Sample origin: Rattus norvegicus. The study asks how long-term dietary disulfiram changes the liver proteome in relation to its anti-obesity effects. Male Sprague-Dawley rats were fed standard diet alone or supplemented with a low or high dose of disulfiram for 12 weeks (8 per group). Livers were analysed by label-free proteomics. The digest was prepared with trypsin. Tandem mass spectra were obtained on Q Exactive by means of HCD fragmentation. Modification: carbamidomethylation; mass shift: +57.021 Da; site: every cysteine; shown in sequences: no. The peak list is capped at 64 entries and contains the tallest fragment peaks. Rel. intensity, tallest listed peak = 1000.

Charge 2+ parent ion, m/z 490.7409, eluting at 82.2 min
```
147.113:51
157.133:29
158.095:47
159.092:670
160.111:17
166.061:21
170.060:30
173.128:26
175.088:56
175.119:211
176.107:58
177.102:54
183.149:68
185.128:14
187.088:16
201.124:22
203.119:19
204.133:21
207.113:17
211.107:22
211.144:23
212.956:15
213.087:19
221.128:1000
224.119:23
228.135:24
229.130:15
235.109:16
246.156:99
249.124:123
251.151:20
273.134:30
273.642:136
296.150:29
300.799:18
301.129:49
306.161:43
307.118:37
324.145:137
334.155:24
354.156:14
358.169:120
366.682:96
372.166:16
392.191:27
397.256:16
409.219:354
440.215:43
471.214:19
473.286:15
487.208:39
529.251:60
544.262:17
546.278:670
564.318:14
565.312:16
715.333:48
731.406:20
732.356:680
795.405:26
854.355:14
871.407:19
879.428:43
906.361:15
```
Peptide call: TFWHYAR - confident
Modifications: none
Monoisotopic mass: 979.4664 Da
Matched intensity: 85%
Cleavages seen: 6 of 6
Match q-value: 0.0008
Precursor neutral mass: 979.467 Da
Residues whose order the peaks leave open: none
Identified fragments: 175.119 (y1); 246.156 (y2); 409.219 (y3); 546.278 (y4); 273.642 (y4^2); 732.356 (y5); 366.682 (y5^2); 879.428 (y6); 440.215 (y6^2); 249.124 (b2); 158.095 (y1-NH3); 229.130 (y2-NH3); 392.191 (y3-NH3); 529.251 (y4-NH3); 715.333 (y5-NH3); 358.169 (y5-NH3^2); 221.128 (a2); 207.113 (internal YA-CO); 235.109 (internal YA); 273.134 (internal HY-CO); 296.150 (internal WH-CO); 301.129 (internal HY); 306.161 (internal FW-CO); 324.145 (internal WH); 334.155 (internal FW); 372.166 (internal HYA); 471.214 (internal FWH); 487.208 (internal WHY); 159.092 (imm W)